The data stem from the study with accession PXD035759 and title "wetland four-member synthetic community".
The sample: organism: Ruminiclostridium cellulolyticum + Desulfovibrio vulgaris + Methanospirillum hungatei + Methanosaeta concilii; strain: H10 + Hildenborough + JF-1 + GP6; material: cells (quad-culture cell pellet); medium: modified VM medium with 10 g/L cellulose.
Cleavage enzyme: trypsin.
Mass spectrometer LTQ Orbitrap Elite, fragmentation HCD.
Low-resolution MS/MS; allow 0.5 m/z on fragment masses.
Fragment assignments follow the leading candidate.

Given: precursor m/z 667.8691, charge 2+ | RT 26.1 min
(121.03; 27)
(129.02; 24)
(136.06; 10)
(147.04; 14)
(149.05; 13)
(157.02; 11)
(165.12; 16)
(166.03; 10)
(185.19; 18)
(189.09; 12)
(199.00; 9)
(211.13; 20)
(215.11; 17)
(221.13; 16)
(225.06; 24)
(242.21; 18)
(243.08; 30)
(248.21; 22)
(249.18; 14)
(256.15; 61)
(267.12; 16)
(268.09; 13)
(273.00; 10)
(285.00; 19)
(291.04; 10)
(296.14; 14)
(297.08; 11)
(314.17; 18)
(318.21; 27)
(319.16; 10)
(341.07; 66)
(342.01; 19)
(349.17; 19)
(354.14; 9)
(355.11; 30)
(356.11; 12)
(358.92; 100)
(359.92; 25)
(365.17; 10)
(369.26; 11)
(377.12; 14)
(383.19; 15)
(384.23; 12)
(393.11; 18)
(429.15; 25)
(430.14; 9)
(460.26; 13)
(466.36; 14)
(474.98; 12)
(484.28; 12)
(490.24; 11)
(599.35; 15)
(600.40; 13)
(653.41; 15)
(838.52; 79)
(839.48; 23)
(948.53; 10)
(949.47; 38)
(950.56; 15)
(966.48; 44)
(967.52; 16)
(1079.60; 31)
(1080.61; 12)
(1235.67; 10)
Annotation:
147.04 y1
248.21 y2
377.12 y3
490.24 y4
653.41 y5
838.52 y7
966.48 y8
1079.60 y9
1235.67 y11
157.02 b2
256.15 b3
369.26 b4
948.53 y8-H2O
949.47 y8-NH3
136.06 imm. Y
839.48 y7 iso1
950.56 y8-NH3 iso1
967.52 y8 iso1
1080.61 y9 iso1
Plausible peptides:
* VGVIQGQYIETK	99%
Mods: none | Error: -0.4 ppm | Bond coverage: 10 of 11 | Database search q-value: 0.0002 | From protein: Putative solute-binding component of ABC transporter (Ccel_1987, B8I3J2) | Location: 158-169